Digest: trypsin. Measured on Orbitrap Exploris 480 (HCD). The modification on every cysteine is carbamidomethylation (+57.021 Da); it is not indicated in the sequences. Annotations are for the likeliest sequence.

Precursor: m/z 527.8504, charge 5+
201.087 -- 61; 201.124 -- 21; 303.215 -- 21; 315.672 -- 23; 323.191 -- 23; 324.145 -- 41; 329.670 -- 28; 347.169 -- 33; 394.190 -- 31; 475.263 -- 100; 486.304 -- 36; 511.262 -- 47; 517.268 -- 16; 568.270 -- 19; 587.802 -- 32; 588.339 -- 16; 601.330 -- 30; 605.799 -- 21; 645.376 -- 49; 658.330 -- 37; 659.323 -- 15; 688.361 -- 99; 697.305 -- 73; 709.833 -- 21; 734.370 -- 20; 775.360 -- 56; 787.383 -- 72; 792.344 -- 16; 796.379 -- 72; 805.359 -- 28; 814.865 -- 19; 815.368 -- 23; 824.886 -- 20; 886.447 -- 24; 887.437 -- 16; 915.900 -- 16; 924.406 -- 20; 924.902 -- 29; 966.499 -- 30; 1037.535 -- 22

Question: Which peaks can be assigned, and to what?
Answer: 303.215 (y2+ +RK), 475.263 (y4+ +GD), 588.339 (y5+ +L), 645.376 (y6+ +G), 323.191 (y6++), 966.499 (y9+ +GTY), 1037.535 (y10+ +A), 587.802 (y11++ +H), 709.833 (y13++ +ED), 775.360 (y14++ +M), 824.886 (y15++ +V), 201.087 (b2+ +AE), 347.169 (b6-H2O++), 511.262 (internal EPRQ), 658.330 (internal PRQEF)

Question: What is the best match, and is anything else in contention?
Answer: AEPRQEFEVMEDHAGTYGLGDRK (confidence 0.99)

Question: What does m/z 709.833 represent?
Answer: m/z 709.833 = y13++; the last 13 residues (EDHAGTYGLGDRK), charge 2+.